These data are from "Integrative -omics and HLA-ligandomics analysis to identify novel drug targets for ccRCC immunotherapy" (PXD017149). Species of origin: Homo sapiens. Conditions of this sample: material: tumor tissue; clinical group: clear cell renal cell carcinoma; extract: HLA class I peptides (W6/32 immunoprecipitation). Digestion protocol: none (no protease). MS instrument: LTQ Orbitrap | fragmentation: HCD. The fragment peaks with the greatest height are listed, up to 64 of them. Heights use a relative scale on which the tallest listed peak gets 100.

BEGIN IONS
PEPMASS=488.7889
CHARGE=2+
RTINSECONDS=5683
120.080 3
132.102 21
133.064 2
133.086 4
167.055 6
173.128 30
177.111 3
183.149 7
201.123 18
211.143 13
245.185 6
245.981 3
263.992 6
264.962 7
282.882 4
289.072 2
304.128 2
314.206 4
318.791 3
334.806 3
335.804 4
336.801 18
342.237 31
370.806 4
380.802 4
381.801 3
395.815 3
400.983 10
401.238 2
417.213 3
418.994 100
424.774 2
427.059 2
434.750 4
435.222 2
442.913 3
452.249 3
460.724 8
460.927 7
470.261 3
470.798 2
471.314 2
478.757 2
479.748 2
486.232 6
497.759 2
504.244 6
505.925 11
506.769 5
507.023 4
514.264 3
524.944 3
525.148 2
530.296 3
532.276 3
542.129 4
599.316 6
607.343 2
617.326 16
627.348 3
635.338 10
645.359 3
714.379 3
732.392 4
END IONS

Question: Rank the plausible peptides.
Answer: SLISSFPLL - almost certain

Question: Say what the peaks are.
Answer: 132.102: y1; 245.185: y2; 342.237: y3; 201.123: b2; 314.206: b3; 401.238: b4; 635.338: b6; 732.392: b7; 645.359: y6-H2O; 470.261: b5-H2O; 617.326: b6-H2O; 714.379: b7-H2O; 173.128: a2; 607.343: a6; 435.222: int. ISSF; 120.080: immonium F

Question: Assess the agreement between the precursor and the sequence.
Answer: Since the calculated m/z is 488.7893, the error works out to -0.9 ppm.

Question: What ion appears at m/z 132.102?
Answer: The annotation at m/z 132.102 is y1, which stands for the last residue (L), charge 1+.

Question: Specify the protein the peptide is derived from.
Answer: Glutathione S-transferase A1 (GSTA1, P08263), residues 173 to 181 (other genes whose proteins hold it: 2).